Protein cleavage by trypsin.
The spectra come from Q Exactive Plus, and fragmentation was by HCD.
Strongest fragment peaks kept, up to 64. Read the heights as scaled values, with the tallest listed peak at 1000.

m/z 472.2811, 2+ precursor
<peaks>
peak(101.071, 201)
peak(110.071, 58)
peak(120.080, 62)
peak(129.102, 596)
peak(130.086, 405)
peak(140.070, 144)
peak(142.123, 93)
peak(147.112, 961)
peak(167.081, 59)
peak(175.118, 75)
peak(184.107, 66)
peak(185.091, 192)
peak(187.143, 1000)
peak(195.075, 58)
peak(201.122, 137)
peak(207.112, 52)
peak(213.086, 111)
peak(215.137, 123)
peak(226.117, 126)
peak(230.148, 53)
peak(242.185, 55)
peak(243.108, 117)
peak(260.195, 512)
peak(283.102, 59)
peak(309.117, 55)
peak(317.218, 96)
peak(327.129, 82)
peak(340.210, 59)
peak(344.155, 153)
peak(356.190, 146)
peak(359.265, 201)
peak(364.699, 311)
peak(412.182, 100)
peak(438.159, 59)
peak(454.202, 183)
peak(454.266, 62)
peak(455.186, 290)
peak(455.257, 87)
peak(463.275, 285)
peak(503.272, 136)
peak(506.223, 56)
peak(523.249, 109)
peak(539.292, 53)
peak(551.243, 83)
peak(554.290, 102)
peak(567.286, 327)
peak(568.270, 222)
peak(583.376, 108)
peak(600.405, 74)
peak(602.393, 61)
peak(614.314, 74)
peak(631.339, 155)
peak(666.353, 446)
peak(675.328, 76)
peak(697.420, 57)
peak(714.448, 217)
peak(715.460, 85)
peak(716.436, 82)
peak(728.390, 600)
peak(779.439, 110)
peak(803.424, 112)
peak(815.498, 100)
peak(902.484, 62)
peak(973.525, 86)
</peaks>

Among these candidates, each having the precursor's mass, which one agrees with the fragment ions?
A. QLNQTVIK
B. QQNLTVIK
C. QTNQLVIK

Result: C, QTNQLVIK.

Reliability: 0.99
Fragment matches:
147.112 → y(1)
260.195 → y(2)
359.265 → y(3)
600.405 → y(5)
714.448 → y(6)
815.498 → y(7)
344.155 → b(3)
129.102 → y(1)-H2O
130.086 → y(1)-NH3
242.185 → y(2)-H2O
583.376 → y(5)-NH3
697.420 → y(6)-NH3
213.086 → b(2)-NH3
327.129 → b(3)-NH3
454.202 → b(4)-H2O
455.186 → b(4)-NH3
567.286 → b(5)-H2O
568.270 → b(5)-NH3
666.353 → b(6)-H2O
779.439 → b(7)-H2O
101.071 → a(1)
463.275 → prec-H2O(2+)
243.108 → int(NQ)
356.190 → int(NQL)
455.257 → int(NQLV)